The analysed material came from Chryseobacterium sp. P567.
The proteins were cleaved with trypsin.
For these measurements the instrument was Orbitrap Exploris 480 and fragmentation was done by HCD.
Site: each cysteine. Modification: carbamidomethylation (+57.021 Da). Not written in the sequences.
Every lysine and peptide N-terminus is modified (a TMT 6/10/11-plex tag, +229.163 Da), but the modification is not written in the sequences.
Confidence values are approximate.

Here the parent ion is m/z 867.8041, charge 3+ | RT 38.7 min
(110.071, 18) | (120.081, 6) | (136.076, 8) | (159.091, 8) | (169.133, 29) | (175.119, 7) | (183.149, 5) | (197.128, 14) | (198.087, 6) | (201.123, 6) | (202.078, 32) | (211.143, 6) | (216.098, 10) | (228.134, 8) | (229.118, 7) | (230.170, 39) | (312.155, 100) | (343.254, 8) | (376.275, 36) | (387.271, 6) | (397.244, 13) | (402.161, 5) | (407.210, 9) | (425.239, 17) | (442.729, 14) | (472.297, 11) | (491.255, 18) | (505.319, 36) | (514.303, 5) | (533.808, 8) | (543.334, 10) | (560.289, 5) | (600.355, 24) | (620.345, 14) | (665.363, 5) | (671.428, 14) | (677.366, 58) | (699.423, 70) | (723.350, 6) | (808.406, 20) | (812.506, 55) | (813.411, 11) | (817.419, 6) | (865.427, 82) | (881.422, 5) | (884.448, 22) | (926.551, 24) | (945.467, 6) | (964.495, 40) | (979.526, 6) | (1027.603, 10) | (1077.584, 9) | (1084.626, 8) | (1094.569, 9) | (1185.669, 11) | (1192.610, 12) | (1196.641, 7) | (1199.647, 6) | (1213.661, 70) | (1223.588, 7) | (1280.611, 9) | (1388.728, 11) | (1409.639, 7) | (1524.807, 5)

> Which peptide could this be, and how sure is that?
IEAGIINTGDPVDIVGMGDEK
Confidence: probable

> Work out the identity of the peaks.
312.16  int DPV
865.43  y6
1213.66  b10
677.37  y4
964.50  y7
230.17  cleaved tag
505.32  y2
376.28  y1
600.36  b4
808.41  y5
425.24  int PVDI
620.35  y3
1192.61  y9
1388.73  y11
472.30  b2
1185.67  a10
543.33  b3
1077.58  y8
343.25  b1
1196.64  b10-17
1524.81  b13
Probable co-eluting peptide: HLSMDAPLVEGEDSNLYDVLR, charge 3, m/z 868.11; its peaks: y1 175.12, y3 387.27, y5 665.36, b5 813.41, b6 884.45, y8 979.53, y10 1223.59, y11 1280.61